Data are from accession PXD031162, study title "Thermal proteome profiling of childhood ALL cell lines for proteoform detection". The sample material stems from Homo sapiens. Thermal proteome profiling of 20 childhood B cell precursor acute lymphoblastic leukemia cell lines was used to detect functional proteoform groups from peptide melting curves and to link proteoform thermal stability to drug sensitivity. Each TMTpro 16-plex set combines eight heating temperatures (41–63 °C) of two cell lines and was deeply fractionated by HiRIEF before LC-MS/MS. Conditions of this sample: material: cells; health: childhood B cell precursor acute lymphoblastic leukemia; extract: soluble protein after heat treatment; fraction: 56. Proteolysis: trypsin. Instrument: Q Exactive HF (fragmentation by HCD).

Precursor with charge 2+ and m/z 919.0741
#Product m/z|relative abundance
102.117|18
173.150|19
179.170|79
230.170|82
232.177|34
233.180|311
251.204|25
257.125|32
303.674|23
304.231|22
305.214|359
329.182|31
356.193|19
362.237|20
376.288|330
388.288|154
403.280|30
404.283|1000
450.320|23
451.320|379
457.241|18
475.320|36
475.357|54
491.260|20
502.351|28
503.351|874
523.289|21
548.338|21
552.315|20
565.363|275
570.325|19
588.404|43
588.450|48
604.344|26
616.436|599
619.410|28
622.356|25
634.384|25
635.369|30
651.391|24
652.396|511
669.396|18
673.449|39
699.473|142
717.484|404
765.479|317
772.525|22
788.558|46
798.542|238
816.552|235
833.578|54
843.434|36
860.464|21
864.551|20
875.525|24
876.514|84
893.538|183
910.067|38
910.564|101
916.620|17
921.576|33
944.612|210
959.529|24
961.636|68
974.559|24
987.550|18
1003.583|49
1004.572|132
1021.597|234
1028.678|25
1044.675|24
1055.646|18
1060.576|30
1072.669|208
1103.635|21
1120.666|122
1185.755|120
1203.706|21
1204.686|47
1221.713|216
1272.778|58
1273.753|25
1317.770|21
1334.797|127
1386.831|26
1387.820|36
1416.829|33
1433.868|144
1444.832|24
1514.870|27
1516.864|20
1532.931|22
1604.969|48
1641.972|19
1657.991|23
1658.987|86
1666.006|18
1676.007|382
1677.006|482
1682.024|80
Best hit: [TMTpro]-VVITVQQLSNK[TMTpro]
Confidence: 0.99
Other candidates: n/a
PTMs: a TMTpro tag on the N-terminus and a TMTpro tag on K11; Formula: C70[13C]14H147N17[15N]4O23; Mass error: +0.4 ppm; Matched intensity: 74%; Bonds covered: 10 of 10; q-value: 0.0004; Protein: Rab GTPase-activating protein 1-like (RABGAP1L, Q5R372); Protein's organism: Homo sapiens; Neutral mass: 1836.134 Da; Order not shown by the fragments: none
What each peak is:
* 451.320 = y1
* 565.363 = y2
* 652.396 = y3
* 765.479 = y4
* 893.538 = y5
* 1021.597 = y6
* 1120.666 = y7
* 1221.713 = y8
* 1334.797 = y9
* 1433.868 = y10
* 404.283 = b1
* 503.351 = b2
* 616.436 = b3
* 717.484 = b4
* 816.552 = b5
* 944.612 = b6
* 1072.669 = b7
* 1185.755 = b8
* 1272.778 = b9
* 1386.831 = b10
* 548.338 = y2-NH3
* 634.384 = y3-H2O
* 635.369 = y3-NH3
* 875.525 = y5-H2O
* 876.514 = y5-NH3
* 1003.583 = y6-H2O
* 1004.572 = y6-NH3
* 1103.635 = y7-NH3
* 1203.706 = y8-H2O
* 1204.686 = y8-NH3
* 1317.770 = y9-NH3
* 1416.829 = y10-NH3
* 699.473 = b4-H2O
* 798.542 = b5-H2O
* 1055.646 = b7-NH3
* 376.288 = a1
* 475.357 = a2
* 788.558 = a5
* 916.620 = a6
* 1044.675 = a7
* 910.067 = p-H2O 2+
* 910.564 = p-NH3 2+
* 257.125 = int QQ
* 329.182 = int TVQ
* 356.193 = int VQQ
* 457.241 = int TVQQ
* 305.214 = intact tag